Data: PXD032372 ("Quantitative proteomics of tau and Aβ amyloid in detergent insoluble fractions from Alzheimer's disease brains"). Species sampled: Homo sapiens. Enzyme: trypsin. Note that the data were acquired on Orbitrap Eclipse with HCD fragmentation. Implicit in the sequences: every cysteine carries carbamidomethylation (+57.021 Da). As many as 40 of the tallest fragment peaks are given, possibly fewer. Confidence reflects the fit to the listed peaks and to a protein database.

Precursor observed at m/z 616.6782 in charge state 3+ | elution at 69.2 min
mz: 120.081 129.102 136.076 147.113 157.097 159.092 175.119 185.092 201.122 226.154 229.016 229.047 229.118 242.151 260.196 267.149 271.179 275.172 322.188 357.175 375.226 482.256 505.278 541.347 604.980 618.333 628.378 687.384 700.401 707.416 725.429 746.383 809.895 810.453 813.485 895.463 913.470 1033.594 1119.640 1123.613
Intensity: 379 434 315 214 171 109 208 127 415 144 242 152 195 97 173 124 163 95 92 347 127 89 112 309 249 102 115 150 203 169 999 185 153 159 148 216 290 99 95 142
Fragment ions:
ion	m/z
SP-CO internal	157.10
y_1+	175.12
SP internal	185.09
a_2+	201.12
PK internal	226.15
b_2+	229.12
y_5++	271.18
y_5+	541.35
y_6+	628.38
y_7-H2O+	707.42
y_7+	725.43
y_16++	810.45
b_9-H2O+	895.46
b_9+	913.47
y_11+	1119.64
b_11+	1123.61
Best match: DLSTSPKPSPIPSPVLGR (90%)
Formula: C82H138N22O26 | Calculated mass: 1847.0153 Da | Mass error: -1.3 ppm | Explained intensity: 47% | Bond coverage: 7 of 17 | From protein: EH domain-binding protein 1 (EHBP1, Q8NDI1) | Protein positions: 424-441 | Species: Homo sapiens | Neutral mass: 1847.013 Da | Order not fixed by the main ion series: D1-L2, S3-K7, P8-S9, P10-I11, P14-G17